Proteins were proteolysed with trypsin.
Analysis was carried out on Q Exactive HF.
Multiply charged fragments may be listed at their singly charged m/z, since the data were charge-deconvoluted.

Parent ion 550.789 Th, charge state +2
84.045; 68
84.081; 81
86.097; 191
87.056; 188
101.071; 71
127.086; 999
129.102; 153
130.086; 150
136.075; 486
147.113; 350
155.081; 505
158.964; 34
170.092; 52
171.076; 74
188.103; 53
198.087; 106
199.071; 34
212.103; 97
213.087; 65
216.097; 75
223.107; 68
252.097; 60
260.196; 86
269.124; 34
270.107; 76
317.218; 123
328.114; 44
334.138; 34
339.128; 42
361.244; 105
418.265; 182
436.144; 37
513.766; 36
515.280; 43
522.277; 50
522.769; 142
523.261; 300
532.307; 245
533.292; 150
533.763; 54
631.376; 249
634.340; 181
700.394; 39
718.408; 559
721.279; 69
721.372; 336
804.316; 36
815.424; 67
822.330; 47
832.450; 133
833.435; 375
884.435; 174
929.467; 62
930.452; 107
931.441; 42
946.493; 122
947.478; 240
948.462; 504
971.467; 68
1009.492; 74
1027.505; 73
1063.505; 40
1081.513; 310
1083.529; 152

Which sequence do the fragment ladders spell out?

Precursor neutral mass is 1099.563 Da (m/z 550.789, charge state 2+).

y ladder (C-terminus first), start = water + proton (19.018):
y1 147.113: +128.095 = K
y2 260.196: +113.083 = L/I
y3 317.218: +57.022 = G
y4 418.265: +101.047 = T
y5 532.307: +114.042 = N
y6 631.376: +99.069 = V
y7 718.408: +87.032 = S
y8 832.450: +114.042 = N
y9 946.493: +114.043 = N
From the last y ion to the whole peptide (MH+): 154.08 = a mass that would fit G + P

b series from the N-terminal end, starting value H+ (1.007):
b2 155.081: +154.074 = a mass that would fit G + P
b3 269.124: +114.043 = N

Combined: [154.074 Da]NNSVNTGLK. These steps give only the mass of each gap. Read L as L or I.

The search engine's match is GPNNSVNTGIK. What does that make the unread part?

154.074 Da is GP, whose residues add up to 154.074.
Peptide mass: 1099.562 Da (calculated).

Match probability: 0.99
Annotation: 147.113 y1 | 260.196 y2 | 317.218 y3 | 418.265 y4 | 532.307 y5 | 631.376 y6 | 718.408 y7 | 832.450 y8 | 946.493 y9 | 522.277 y10²⁺ | 155.081 b2 | 269.124 b3 | 129.102 y1-H2O | 130.086 y1-NH3 | 515.280 y5-NH3 | 700.394 y7-H2O | 815.424 y8-NH3 | 929.467 y9-NH3 | 513.766 y10-NH3²⁺ | 252.097 b3-NH3 | 127.086 a2 | 188.103 internal NT-CO | 198.087 internal NT-H2O | 212.103 internal PN | 216.097 internal NT | 84.081 Imm-K-NH3 | 86.097 Imm-L/I | 87.056 Imm-N